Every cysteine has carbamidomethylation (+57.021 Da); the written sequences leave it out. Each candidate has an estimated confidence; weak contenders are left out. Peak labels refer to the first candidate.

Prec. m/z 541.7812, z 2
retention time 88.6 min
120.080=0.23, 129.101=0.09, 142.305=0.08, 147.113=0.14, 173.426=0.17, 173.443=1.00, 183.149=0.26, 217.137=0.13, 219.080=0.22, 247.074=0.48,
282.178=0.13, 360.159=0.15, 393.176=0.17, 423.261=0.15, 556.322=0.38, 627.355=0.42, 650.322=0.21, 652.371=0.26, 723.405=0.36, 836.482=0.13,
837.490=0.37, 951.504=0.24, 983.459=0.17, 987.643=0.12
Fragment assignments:
y1 +K 147.113
y3 +YI 423.261
y5 +TQ 652.371
y6 +A 723.405
y7 +L 836.482
y8 +D 951.504
b2 +MD 247.074
b3 +L 360.159
y1-H2O 129.101
a2 219.080
int TQY 393.176
Hits:
1. MDLATQYIK | 99%
Theoretical neutral mass: 1081.5478 Da
Precursor error: +0.1 ppm
Intensity explained: 39%
Backbone bonds with an ion: 6 of 8
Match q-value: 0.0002
Protein's organism: Mus musculus
Observed mass: 1081.548 Da
Stretches of unproven order: T5-Q6, Y7-I8

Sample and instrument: Sampled organism(s): Mus musculus. Sample conditions: material: testis lysate; treatment: SLX/SLXL1 antibody immunoprecipitation. Protein cleavage by trypsin. Ion dissociation was performed by HCD.